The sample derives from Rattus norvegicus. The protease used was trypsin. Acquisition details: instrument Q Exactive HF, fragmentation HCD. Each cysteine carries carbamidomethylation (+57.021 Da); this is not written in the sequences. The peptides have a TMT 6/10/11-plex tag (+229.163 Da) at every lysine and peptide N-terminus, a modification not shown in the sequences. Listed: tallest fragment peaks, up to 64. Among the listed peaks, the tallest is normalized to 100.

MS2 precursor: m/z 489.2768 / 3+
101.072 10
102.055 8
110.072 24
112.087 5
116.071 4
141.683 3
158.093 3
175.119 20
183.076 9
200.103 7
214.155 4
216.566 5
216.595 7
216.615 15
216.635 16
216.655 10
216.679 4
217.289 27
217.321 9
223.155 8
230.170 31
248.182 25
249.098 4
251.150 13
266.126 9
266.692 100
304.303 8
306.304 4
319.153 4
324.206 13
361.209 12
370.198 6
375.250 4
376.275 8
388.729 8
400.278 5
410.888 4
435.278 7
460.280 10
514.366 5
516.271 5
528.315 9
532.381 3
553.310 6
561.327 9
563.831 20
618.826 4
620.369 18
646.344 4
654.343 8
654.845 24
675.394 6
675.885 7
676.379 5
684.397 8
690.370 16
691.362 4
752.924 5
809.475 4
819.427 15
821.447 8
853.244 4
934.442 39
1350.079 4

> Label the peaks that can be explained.
y1 +R = 175.119, y2 +K = 532.381, y2^2 = 266.692, y3^2 +D = 324.206, y4^2 +E = 388.729, y7^2 +VTE = 553.310, b1 +M = 361.209, b2 +V = 460.280, b3 +T = 561.327, b4 +E = 690.370, b6 +ED = 934.442, y1-NH3 = 158.093, y2-H2O = 514.366, E immonium = 102.055, R-NH3 immonium = 112.087, tag ion = 230.170

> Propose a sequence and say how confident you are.
#1 MVTEEDKR 0.99